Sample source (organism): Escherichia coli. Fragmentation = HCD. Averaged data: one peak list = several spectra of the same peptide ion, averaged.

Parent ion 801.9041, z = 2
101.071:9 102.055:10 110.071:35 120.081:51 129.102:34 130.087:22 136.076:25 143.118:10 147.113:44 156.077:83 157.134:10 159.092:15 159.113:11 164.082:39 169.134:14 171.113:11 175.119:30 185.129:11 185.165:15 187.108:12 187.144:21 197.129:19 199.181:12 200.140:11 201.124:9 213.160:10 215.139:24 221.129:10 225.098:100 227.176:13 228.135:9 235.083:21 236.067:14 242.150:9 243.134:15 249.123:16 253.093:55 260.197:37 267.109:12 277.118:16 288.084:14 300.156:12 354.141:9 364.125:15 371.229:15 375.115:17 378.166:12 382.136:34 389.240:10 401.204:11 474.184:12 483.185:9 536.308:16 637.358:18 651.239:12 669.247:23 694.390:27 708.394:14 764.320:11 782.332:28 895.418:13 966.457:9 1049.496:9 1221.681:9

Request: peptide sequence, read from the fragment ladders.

The precursor appears at m/z 801.9041 with charge 2+; its neutral mass is 1601.794 Da.

y ladder from the C-terminus, baseline water + proton = 19.018:
y1 147.113: +128.095 = K
y2 260.197: +113.084 = L/I
y3 389.240: +129.043 = E
y4 536.308: +147.068 = F
y5 637.358: +101.050 = T
y6 708.394: +71.036 = A
y 1221.681: +513.287 = a gap of unknown composition
MH+ exceeds the last y ion by 381.12, corresponding to a gap of unknown composition

b series, N-terminal residue first, counted from a proton (1.007):
b2 253.093: +252.086 = a gap (could be D + H, in either order)
b3 382.136: +129.043 = E
b4 483.185: +101.049 = T
b 669.247: +186.062 = a gap (could be W, or A + D, or E + G, in either order)
b 782.332: +113.085 = L/I
b 895.418: +113.086 = L/I
b 966.457: +71.039 = A

What the steps support is [252.086 Da]ET[186.062 Da]LLATFELK; they leave the rest open. I and L are not distinguished.

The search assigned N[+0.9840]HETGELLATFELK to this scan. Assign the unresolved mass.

N[+0.9840]H accounts for the 252.086 gap (calc. 252.086).
GE accounts for the 186.062 gap (calc. 186.064).
Whole peptide: calculated 1601.794 Da, measured 1601.794.

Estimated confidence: confident
Identified fragments: {"E immonium": 102.055, "H immonium": 110.071, "F immonium": 120.081, "y(1)-H2O": 129.102, "y(1)-NH3": 130.087, "y(1)": 147.113, "LA-CO internal": 157.134, "LA internal": 185.129, "LL-CO internal": 199.181, "EL-CO internal": 215.139, "TF-CO internal": 221.129, "a(2)": 225.098, "LL internal": 227.176, "b(2)-H2O": 235.083, "b(2)-NH3": 236.067, "EL internal": 243.134, "TF internal": 249.123, "b(2)": 253.093, "y(2)": 260.197, "HE internal": 267.109, "FE internal": 277.118, "GEL internal": 300.156, "a(3)": 354.141, "b(3)-H2O": 364.125, "y(3)-H2O": 371.229, "TFE internal": 378.166, "b(3)": 382.136, "y(3)": 389.240, "TGEL internal": 401.204, "b(4)": 483.185, "y(4)": 536.308, "y(5)": 637.358, "b(6)-H2O": 651.239, "b(6)": 669.247, "y(6)": 708.394, "b(7)-H2O": 764.320, "b(7)": 782.332, "b(8)": 895.418, "b(9)": 966.457, "b(10)-H2O": 1049.496, "y(11)": 1221.681}